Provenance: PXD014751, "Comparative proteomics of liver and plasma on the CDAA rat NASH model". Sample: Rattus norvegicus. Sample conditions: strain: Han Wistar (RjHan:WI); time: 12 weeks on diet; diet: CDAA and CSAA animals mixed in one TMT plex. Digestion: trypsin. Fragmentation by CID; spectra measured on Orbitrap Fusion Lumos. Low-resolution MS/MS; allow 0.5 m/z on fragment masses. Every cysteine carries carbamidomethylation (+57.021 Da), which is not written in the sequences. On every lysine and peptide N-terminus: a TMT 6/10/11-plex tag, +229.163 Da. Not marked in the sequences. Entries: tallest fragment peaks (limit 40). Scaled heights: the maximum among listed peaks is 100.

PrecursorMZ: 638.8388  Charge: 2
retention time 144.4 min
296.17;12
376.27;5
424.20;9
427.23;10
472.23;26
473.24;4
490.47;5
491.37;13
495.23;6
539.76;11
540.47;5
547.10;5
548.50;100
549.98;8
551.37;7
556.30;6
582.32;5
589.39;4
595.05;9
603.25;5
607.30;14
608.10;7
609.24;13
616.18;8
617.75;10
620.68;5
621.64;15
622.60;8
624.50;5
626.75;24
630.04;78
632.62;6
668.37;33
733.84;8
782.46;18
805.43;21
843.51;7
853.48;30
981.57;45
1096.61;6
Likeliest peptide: ELPVNAQNY
Posterior probability: 0.99
Mods: only the fixed ones
Precursor mass error: -2.5 ppm
Intensity explained: 49%
Bonds covered: 5 of 8
Peptide ends: one end was not made by the enzyme
Peaks accounted for: 630.04 (precursor-H2O++) | 981.57 (b7) | 668.37 (b4) | 853.48 (b6) | 472.23 (b2) | 805.43 (y7) | 782.46 (b5) | 609.24 (y5) | 296.17 (y2) | 424.20 (y3) | 551.37 (b3-H2O) | 495.23 (y4) | 473.24 (b2 13C)